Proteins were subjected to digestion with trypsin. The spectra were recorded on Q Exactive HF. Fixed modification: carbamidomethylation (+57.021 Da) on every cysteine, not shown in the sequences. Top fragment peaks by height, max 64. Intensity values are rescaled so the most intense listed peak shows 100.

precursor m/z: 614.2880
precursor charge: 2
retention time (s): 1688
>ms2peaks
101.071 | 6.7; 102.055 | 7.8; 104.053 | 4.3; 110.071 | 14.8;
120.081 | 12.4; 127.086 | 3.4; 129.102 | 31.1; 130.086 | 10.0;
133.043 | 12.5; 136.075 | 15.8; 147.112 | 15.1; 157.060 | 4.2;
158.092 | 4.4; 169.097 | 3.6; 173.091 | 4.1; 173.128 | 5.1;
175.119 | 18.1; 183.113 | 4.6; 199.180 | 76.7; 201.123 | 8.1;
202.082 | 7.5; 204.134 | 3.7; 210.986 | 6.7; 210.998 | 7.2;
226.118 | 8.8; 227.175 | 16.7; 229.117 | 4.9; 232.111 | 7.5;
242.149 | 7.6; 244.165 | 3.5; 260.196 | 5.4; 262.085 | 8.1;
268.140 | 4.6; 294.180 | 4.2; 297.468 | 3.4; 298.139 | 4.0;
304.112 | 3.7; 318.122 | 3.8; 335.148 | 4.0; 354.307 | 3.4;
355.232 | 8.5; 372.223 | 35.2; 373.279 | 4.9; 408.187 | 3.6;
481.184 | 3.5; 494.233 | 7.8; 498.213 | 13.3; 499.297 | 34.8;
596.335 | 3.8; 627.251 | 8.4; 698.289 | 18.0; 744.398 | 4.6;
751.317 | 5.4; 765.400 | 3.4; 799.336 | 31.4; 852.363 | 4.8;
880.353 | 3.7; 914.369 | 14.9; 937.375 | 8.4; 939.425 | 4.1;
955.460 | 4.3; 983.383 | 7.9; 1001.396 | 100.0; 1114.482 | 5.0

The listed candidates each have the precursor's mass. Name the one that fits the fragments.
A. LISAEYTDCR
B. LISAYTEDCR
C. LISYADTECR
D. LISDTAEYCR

The answer is D.

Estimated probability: 99%
Ions assigned:
imm(E): 102.055
imm(C(cam)): 133.043
imm(Y): 136.075
y1-NH3: 158.092
TA internal: 173.091
IS-CO internal: 173.128
y1: 175.119
IS-H2O internal: 183.113
a2: 199.180
IS internal: 201.123
b2: 227.175
SDT internal: 304.112
y2-NH3: 318.122
y2: 335.148
y3-NH3: 481.184
y3: 498.213
y4: 627.251
y5: 698.289
y6: 799.336
y7: 914.369
y8-H2O: 983.383
y8: 1001.396
y9: 1114.482